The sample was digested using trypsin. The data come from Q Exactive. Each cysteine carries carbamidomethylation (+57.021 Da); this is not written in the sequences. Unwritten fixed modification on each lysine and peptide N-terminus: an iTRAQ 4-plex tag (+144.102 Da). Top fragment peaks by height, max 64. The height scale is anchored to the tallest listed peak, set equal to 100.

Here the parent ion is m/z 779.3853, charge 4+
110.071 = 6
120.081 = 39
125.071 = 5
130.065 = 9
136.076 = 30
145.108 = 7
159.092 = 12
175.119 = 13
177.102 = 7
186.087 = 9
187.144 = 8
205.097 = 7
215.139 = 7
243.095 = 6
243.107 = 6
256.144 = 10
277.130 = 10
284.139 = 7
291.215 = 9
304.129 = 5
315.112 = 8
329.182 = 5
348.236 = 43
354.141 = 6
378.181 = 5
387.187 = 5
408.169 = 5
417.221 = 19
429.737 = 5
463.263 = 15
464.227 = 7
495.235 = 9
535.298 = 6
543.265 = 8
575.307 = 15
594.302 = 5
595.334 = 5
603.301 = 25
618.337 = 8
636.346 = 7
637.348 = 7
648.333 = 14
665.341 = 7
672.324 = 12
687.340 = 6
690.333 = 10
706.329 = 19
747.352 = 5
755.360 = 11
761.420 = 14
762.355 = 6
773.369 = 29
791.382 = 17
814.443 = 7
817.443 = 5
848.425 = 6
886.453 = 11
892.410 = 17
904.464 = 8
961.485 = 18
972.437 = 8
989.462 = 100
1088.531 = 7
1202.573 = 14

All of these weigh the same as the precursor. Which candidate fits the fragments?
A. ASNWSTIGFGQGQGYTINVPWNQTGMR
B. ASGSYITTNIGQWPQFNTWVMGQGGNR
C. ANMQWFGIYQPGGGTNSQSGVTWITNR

Choose A, ASNWSTIGFGQGQGYTINVPWNQTGMR. The b and y ion matches total 14 for A, 1 for B and 1 for C.

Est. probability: 90%
Fragment annotation:
- y1, 175.119
- y4, 464.227
- y6, 706.329
- y7, 892.410
- y8, 989.462
- y8^2+, 495.235
- y9, 1088.531
- y10, 1202.573
- b3, 417.221
- b4, 603.301
- b5, 690.333
- b6, 791.382
- b7, 904.464
- b8, 961.485
- y8-NH3, 972.437
- b5-H2O, 672.324
- b6-H2O, 773.369
- b7-H2O, 886.453
- a4, 575.307
- int GF-CO, 177.102
- int GQ, 186.087
- int TI-CO, 187.144
- int GF, 205.097
- int TI, 215.139
- int NQ, 243.107
- int PW-CO, 256.144
- int PW, 284.139
- int TIN, 329.182
- Imm-F, 120.081
- Imm-Y, 136.076
- Imm-W, 159.092
- intact tag, 145.108